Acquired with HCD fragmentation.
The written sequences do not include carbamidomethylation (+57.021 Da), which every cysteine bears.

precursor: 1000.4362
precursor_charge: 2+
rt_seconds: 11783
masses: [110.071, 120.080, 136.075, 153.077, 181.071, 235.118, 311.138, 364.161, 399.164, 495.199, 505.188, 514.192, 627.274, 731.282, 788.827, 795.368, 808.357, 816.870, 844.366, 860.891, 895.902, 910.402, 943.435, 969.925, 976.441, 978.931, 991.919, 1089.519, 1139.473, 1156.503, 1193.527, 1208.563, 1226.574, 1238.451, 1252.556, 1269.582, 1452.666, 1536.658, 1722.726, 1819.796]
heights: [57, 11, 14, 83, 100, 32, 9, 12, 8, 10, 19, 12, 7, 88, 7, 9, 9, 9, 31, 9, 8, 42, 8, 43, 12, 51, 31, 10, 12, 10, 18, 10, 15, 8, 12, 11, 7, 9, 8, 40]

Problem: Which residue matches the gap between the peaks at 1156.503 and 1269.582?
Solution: Gap: 113.079 | Match: leucine or isoleucine (L/I) | Residue mass: 113.084

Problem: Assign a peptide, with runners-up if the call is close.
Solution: {"(+43.01)-HPWDDISYVLPEHMSM": "99%"}

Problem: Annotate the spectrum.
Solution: 110.07 is imm. H | 136.08 is imm. Y | 153.08 is a1 | 181.07 is b1 | 364.16 is internal PEH | 399.16 is internal PWD | 495.20 is internal PEHM | 505.19 is y4 | 514.19 is internal PWDD | 627.27 is internal PWDDI | 731.28 is y6 | 816.87 is b13^2 | 844.37 is y7 | 910.40 is y15^2 | 943.44 is y8 | 991.92 is precursor-NH3^2 | 1156.50 is b9 | 1193.53 is y10 | 1269.58 is b10 | 1536.66 is y13 | 1819.80 is y15

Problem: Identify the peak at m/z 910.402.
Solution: Peak m/z 910.402 -> y15^2: the last 15 residues (PWDDISYVLPEHMSM), charge 2+.

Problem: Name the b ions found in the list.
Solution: b1, b9, b10 and b13.

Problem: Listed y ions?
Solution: y4, y6, y7, y8, y10, y13 and y15.

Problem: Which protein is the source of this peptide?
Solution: ATP-citrate synthase (ACLY, P53396), residues 1086 to 1101.